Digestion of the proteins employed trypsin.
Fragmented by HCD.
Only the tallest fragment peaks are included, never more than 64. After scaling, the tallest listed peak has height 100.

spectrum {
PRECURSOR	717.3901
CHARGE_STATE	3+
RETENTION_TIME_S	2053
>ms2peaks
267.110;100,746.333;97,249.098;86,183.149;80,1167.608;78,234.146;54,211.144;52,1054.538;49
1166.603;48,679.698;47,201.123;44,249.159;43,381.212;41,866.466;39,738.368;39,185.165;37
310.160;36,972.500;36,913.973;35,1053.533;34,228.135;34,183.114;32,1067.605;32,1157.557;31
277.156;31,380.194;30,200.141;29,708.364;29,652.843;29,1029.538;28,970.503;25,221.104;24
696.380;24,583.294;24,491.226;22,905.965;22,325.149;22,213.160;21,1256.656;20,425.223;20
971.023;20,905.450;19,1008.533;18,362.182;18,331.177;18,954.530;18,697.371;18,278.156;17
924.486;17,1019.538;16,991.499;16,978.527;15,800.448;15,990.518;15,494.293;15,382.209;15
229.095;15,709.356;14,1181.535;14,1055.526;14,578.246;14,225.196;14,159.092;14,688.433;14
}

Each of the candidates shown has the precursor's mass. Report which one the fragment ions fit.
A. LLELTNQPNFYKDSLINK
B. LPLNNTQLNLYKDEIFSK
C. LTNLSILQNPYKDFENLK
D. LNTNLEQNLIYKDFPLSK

Choice B, LPLNNTQLNLYKDEIFSK.

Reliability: very high, 99%
Peaks accounted for: 234.15 [y2] | 381.21 [y3] | 494.29 [y4] | 738.37 [y6] | 866.47 [y7] | 1029.54 [y8] | 1256.66 [y10] | 913.97 [y15++] | 970.50 [y16++] | 679.70 [y17+++] | 211.14 [b2] | 1008.53 [b9] | 425.22 [y7-NH3++] | 905.45 [y15-NH3++] | 990.52 [b9-H2O] | 183.15 [a2]
Probably co-isolated: EHLEEVLGTFMK (2+, m/z 716.86): 267.11 [b2] | 278.16 [y2] | 380.19 [b3] | 583.29 [y5] | 696.38 [y6] | 924.49 [y8] | 1053.53 [y9]